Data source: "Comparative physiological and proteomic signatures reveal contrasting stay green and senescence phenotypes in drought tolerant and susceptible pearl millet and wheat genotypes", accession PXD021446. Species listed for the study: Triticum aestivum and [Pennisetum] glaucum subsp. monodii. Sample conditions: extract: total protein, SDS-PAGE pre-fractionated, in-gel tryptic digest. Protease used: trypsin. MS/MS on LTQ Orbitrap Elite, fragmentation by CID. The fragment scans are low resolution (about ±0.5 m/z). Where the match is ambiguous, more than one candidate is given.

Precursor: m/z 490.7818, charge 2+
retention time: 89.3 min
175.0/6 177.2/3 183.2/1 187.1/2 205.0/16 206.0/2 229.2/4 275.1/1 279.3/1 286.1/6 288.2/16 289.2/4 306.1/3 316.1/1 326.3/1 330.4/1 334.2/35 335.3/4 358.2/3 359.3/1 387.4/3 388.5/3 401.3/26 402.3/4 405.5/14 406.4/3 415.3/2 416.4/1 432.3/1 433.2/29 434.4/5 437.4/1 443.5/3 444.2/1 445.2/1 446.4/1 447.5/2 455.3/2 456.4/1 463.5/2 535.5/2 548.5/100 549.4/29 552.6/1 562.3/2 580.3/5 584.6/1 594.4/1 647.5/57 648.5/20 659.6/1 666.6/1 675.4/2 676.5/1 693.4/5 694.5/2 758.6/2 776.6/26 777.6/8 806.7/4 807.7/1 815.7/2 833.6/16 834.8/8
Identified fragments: y2 288.2, y3 401.3, y4 548.5, y5 647.5, y6 776.6, y7 833.6, b2 205.0, b3 334.2, b4 433.2, b5 580.3, b6 693.4, b2-H2O 187.1, b4-H2O 415.3, b5-H2O 562.3, b6-H2O 675.4, a2 177.2, a3 306.1, y3 13C 402.3, b4 13C 434.4, y4 13C 549.4, y5 13C 648.5, b6 13C 694.5, y6 13C 777.6
Proposed peptide: FGEVFLLR
Certainty: 99%
Monoisotopic mass: 979.5491 Da
Mass error: -0.1 ppm
Explained intensity: 80%
Residues the ladder does not order: L7-R8